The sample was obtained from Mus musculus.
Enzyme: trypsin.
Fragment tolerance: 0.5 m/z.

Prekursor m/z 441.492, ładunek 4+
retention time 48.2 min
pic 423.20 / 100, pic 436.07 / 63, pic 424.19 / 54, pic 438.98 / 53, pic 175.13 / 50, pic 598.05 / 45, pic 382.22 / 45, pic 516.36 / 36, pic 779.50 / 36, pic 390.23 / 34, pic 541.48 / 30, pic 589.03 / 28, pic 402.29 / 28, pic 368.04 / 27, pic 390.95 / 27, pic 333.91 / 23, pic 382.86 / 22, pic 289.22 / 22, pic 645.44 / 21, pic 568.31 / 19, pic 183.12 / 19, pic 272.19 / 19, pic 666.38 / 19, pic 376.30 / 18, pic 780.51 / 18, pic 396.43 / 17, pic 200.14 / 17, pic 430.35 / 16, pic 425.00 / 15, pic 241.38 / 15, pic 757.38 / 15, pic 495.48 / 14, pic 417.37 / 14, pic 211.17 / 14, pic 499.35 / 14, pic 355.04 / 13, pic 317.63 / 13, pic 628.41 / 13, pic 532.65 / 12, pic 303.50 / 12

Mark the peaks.
438.98 = b8++ | 175.13 = y1+ | 516.36 = y4+ | 779.50 = b7+ | 390.23 = b7++ | 402.29 = y3+ | 333.91 = b6++ | 289.22 = y2+ | 645.44 = y5+ | 183.12 = b2-NH3+ | 272.19 = y2-NH3+ | 666.38 = b6+ | 780.51 = b7+ 13C | 200.14 = b2+ | 757.38 = y6-NH3+ | 495.48 = b9++ | 499.35 = y4-NH3+

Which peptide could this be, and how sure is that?
AKSHLELPLEENLNR (prob. 99%)

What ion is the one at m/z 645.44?
The peak at m/z 645.44 is the ion y5+, which here means the last 5 residues (ENLNR), charge 1+.

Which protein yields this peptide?
Coiled-coil domain-containing protein 124 (Ccdc124, Q9D8X2), residues 115 to 129.